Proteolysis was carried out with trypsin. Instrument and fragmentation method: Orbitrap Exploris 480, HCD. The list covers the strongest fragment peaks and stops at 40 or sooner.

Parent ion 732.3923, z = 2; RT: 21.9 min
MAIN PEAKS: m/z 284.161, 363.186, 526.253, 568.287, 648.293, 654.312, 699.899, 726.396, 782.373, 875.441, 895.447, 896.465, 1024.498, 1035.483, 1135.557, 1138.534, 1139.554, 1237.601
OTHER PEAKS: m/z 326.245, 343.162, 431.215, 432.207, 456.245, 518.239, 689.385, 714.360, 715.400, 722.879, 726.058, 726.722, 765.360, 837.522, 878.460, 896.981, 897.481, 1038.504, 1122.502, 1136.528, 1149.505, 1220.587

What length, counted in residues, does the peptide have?
Residue count: 12.

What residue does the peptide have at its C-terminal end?
K, that is, lysine.

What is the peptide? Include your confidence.
IIVNELQQYSEK - 99%

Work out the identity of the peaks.
363.186 -> y3; 526.253 -> y4; 654.312 -> y5; 782.373 -> y6; 895.447 -> y7; 1024.498 -> y8; 1138.534 -> y9; 1237.601 -> y10; 326.245 -> b3; 1220.587 -> y10-NH3; 343.162 -> internal VNE; 456.245 -> internal IVNE